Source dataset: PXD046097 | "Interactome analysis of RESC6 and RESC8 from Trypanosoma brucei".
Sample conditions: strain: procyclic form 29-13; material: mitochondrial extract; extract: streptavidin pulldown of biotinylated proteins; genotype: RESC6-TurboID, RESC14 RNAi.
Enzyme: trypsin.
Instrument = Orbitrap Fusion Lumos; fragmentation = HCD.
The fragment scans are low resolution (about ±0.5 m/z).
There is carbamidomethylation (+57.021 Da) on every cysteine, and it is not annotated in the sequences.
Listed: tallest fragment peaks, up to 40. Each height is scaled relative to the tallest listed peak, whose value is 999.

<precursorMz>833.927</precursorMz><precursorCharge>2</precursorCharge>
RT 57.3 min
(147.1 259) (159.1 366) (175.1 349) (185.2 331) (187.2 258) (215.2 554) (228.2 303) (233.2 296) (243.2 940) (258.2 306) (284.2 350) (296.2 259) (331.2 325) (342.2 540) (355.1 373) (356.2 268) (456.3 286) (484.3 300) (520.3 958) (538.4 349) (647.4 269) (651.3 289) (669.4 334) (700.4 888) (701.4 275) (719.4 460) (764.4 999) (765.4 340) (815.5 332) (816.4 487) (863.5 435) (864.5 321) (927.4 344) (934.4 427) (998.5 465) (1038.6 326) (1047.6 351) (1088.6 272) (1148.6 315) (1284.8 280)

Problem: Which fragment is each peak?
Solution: y1 147.1; y4 520.3; y6 764.4; y7 927.4; y8 998.5; b2 243.2; b3 342.2; b6 669.4; b5-H2O 538.4; a2 215.2; y6 isotope 765.4

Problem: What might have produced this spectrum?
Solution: ELVLTLAYPM(ox)PM(ox)EK
Probability: 99%

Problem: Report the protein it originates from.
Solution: Elongation factor TU, putative (Tb10.389.0070, Q388R1), residues 410 to 423.

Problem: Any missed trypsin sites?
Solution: None.

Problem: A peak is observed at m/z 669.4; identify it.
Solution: At m/z 669.4 the ion is b6, which denotes the first 6 residues (ELVLTL), charge 1+.